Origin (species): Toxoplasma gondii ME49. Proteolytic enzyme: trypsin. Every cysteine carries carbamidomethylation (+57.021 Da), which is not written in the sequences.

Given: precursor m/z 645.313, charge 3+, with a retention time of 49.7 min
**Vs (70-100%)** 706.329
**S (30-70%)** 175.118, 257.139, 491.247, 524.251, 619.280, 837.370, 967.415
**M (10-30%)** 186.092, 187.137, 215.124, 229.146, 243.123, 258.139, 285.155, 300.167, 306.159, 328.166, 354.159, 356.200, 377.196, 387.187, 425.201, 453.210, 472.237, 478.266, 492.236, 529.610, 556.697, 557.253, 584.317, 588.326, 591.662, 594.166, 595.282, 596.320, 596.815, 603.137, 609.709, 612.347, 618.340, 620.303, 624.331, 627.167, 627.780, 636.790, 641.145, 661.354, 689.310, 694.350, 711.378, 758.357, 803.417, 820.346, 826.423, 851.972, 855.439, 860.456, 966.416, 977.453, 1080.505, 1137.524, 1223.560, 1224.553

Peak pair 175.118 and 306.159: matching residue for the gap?
The residue matching the gap of 131.041 is methionine (M), residue mass 131.040.

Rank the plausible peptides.
AANAGGVAVSGLEMSQNAMR
ID confidence: confident, 99%
Other candidates: none

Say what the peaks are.
* 175.118 = y1
* 285.155 = int(AGGV)
* 300.167 = a4
* 306.159 = y2
* 328.166 = b4
* 377.196 = y3
* 387.187 = int(SGLE)
* 491.247 = y4
* 524.251 = b7-17
* 595.282 = b8-17
* 689.310 = y6-17
* 694.350 = b9-17
* 706.329 = y6
* 711.378 = b9
* 820.346 = y7-17
* 837.370 = y7
* 855.439 = b11
* 966.416 = y8
* 1223.560 = y11
* 1224.553 = y11 M+1

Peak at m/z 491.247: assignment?
The ion y4 accounts for m/z 491.247: the last 4 residues (NAMR), charge 1+.

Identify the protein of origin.
glutamate dehydrogenase (NADP(+)) (TGME49_293180, A0A125YZM4), residues 500 to 519.

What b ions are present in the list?
b4, b9 and b11.